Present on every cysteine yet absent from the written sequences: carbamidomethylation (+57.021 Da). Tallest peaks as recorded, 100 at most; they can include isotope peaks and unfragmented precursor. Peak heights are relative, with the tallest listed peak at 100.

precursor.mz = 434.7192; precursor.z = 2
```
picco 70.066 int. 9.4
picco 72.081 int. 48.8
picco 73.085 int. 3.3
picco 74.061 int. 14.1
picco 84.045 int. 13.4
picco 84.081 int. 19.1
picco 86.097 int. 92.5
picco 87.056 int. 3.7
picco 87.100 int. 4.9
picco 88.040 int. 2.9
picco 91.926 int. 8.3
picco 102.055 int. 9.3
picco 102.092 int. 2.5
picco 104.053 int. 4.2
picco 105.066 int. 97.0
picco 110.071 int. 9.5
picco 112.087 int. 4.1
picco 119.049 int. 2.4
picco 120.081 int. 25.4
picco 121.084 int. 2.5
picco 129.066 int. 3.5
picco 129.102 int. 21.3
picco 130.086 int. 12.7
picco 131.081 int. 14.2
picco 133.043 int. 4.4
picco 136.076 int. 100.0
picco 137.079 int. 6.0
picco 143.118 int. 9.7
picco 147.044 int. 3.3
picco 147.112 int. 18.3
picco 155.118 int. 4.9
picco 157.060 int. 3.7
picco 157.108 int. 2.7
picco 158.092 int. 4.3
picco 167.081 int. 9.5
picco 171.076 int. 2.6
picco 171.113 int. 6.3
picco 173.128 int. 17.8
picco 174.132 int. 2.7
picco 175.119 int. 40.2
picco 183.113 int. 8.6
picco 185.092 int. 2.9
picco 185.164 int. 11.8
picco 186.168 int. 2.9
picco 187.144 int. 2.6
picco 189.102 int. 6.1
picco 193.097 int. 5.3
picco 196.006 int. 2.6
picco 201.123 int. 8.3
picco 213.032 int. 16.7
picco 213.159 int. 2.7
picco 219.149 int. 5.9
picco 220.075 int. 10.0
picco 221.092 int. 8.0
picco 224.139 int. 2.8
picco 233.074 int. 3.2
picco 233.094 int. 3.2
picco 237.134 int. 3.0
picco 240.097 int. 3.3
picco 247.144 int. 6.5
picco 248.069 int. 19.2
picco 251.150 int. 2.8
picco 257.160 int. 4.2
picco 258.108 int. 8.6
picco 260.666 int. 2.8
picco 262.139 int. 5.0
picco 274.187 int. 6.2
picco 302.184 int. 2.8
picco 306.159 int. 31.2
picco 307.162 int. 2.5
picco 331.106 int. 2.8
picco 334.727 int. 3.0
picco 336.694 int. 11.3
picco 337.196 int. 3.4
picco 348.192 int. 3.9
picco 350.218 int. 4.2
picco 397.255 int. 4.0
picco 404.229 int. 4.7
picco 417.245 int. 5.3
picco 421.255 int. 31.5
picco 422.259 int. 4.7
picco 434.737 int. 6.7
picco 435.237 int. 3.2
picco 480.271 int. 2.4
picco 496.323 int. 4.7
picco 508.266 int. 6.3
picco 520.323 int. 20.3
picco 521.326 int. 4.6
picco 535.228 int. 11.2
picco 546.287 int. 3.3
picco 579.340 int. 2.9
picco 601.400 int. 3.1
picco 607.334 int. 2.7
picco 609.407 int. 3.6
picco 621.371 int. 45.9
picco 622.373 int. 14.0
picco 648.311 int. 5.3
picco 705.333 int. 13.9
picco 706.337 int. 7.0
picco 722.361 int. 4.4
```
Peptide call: SCTVFVR (0.99)
Formula: C37H61N11O11S | Monoisotopic mass: 867.4273 Da | Precursor mass error: -3.9 ppm | Share of listed intensity explained: 29% | Bonds covered: 5 of 6 | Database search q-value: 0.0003 | Protein: Peptide chain release factor 2 (prfB, B5Y946) | Taxon: Coprothermobacter proteolyticus | Precursor neutral mass: 867.424 Da | Residues the ladder does not order: S1-C2
Explained peaks:
imm V: 72.08
imm V isotope: 73.09
imm T: 74.06
imm R-17: 112.09
imm F: 120.08
imm F isotope: 121.08
imm C(cam): 133.04
y_1-18: 157.11
y_1-17: 158.09
y_1: 175.12
a_2: 220.08
b_2: 248.07
y_2-17: 257.16
y_4(2+): 260.67
y_2: 274.19
y_5-18(2+): 302.18
b_3-18: 331.11
internal-TVF: 348.19
y_3-17: 404.23
y_3: 421.26
y_3 isotope: 422.26
y_4: 520.32
y_4 isotope: 521.33
y_5: 621.37
y_5 isotope: 622.37

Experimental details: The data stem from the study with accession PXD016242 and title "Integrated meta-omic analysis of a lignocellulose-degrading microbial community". Sample details: organism: SEM1b microbial consortium (Ruminiclostridium thermocellum, Coprothermobacter proteolyticus, Methanothermobacter thermautotrophicus and others); material: cells from culture; medium: spruce cellulose medium; time: 18 h. Enzyme: trypsin. MS instrument: Q Exactive | fragmentation: HCD.